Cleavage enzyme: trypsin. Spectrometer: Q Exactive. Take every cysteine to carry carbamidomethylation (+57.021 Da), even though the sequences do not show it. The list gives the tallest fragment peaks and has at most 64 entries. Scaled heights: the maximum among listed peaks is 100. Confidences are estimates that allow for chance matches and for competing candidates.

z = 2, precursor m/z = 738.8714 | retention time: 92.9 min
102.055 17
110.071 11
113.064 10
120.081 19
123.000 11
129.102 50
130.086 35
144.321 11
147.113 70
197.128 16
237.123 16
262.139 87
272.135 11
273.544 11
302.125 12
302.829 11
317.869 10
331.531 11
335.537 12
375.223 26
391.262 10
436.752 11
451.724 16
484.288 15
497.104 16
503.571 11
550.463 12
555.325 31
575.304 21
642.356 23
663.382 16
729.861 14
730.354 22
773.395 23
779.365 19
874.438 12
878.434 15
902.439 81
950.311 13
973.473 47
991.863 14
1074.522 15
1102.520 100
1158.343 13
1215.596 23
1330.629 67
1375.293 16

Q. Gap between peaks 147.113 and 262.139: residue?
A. It works out to 115.026, which fits aspartate (D) (residue mass 115.027).

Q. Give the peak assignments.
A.
| m/z | ion |
|---|---|
| 102.055 | immonium E |
| 129.102 | y1-H2O |
| 130.086 | y1-NH3 |
| 147.113 | y1 |
| 262.139 | y2 |
| 272.135 | b2 |
| 375.223 | y3 |
| 451.724 | b8++ |
| 484.288 | b4 |
| 555.325 | b5 |
| 575.304 | y5 |
| 642.356 | b6 |
| 729.861 | prec-H2O++ |
| 730.354 | prec-NH3++ |
| 773.395 | b7 |
| 874.438 | a8 |
| 902.439 | b8 |
| 973.473 | b9 |
| 1074.522 | a10 |
| 1102.520 | b10 |
| 1215.596 | b11 |
| 1330.629 | b12 |

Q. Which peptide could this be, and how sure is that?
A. RDVLASMEAELDK
Chance of being right: 99%